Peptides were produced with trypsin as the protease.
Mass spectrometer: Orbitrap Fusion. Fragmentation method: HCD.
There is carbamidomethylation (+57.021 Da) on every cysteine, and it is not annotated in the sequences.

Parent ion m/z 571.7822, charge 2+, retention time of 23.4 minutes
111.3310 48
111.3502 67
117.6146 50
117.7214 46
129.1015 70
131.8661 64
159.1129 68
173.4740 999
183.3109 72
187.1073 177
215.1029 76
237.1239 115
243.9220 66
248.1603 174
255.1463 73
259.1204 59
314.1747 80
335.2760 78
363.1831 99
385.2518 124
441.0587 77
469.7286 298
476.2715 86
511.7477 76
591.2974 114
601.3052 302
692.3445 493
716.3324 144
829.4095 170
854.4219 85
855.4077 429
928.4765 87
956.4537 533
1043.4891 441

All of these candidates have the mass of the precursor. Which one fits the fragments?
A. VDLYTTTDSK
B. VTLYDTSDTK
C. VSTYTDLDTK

(C)
b and y ion matches: 3 for A, 3 for B and 9 for C.

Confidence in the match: 99%
Marked peaks: 129.10 -> y(1)-H2O; 159.11 -> a(2); 187.11 -> b(2); 248.16 -> y(2); 363.18 -> y(3); 469.73 -> y(8)-H2O++; 476.27 -> y(4); 591.30 -> y(5); 692.34 -> y(6); 855.41 -> y(7); 956.45 -> y(8); 1043.49 -> y(9)